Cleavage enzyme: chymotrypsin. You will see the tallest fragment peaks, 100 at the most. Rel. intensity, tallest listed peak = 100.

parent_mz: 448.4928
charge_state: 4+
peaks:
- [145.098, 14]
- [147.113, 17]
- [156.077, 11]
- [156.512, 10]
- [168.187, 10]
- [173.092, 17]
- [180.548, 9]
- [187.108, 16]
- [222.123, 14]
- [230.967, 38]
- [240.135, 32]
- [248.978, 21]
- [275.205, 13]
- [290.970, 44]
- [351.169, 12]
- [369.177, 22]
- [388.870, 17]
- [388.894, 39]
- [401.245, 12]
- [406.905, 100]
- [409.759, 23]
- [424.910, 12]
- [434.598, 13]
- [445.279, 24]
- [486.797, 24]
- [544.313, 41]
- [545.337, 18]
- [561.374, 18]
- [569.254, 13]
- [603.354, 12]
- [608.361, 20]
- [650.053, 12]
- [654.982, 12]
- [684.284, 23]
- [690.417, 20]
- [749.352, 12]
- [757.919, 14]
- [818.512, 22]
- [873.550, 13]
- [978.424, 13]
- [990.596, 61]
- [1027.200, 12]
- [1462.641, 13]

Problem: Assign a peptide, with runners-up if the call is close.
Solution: EKEAEDVTAKESAKKK - firm

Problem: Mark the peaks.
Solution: {"y1": 147.113, "b2-H2O": 240.135, "y2": 275.205, "b3-H2O": 369.177, "y7-NH3++": 401.245, "y7++": 409.759, "y8++": 445.279, "y9-H2O++": 486.797, "y10++": 545.337, "y5": 561.374, "b5-H2O": 569.254, "b6-H2O": 684.284, "y6": 690.417, "y7": 818.512, "y9": 990.596}

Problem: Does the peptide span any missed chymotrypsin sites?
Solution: Zero missed sites.